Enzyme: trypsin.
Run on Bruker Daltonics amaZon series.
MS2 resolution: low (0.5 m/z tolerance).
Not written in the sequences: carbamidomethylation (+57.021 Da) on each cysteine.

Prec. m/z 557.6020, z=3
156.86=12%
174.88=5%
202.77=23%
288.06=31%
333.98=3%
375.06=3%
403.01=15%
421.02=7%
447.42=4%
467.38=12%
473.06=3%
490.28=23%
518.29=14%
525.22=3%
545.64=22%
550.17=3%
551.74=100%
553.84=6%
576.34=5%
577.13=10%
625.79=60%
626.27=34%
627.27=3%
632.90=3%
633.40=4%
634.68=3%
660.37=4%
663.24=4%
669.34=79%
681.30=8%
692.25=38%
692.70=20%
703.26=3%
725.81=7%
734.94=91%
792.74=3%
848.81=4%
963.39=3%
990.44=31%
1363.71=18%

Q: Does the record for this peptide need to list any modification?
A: The answer is no.

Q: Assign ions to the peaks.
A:
mz,ion
156.86,y1-H2O
202.77,b2
288.06,y2
333.98,b3
403.01,y3 or b4-H2O
421.02,b4
467.38,y7++
490.28,y12+++
518.29,y4
550.17,b5-H2O
551.74,p-H2O+++
577.13,b10++
625.79,y10++
634.68,b11++
660.37,y11-H2O++
663.24,b6-H2O
669.34,y11++
681.30,b6
692.25,b12++
725.81,y12-H2O++
734.94,y12++
792.74,y13++
990.44,y8

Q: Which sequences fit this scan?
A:
  SDMSFIGTWKDDIR: 99%

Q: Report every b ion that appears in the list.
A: b2, b3, b4, b6, b10, b11 and b12.